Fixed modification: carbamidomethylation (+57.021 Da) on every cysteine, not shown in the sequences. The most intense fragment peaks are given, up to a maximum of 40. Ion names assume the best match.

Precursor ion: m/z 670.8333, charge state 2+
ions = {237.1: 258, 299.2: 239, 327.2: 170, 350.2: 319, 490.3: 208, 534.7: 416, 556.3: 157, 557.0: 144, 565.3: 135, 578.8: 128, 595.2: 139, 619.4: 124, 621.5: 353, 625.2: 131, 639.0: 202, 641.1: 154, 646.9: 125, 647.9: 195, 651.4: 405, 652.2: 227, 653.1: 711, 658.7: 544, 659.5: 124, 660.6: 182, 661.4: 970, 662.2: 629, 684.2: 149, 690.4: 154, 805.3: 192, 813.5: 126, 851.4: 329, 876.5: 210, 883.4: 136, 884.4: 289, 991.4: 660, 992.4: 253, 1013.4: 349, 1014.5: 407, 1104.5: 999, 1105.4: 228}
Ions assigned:
- 237.1: b2
- 350.2: b3
- 490.3: y4
- 619.4: y5
- 621.5: y11^2+
- 651.4: b6
- 690.4: y6
- 805.3: y7
- 851.4: b8
- 876.5: y8
- 991.4: y9
- 992.4: y9 isotope
- 1104.5: y10
- 1105.4: y10 isotope
Hits:
1. VHIDADAEPFAR | 99%
Modifications: none
Monoisotopic mass: 1339.6521 Da
Mass error: -0.0 ppm
Bond coverage: 8 of 11
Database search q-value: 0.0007
From protein: Malic enzyme (KP509_22G025900, A0A8T2S3G5)
Residues: 388-399
Residues whose order the peaks leave open: P9-R12

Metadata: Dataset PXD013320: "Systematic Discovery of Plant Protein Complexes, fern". Sample source (organism): Ceratopteris richardii. Recorded for this sample: run type: fraction series; material: frond extract; extract: native extract, size exclusion chromatography. Protease used: trypsin. Note that the instrument was Orbitrap Fusion. Fragments were measured at unit resolution, so match them within 0.5 m/z.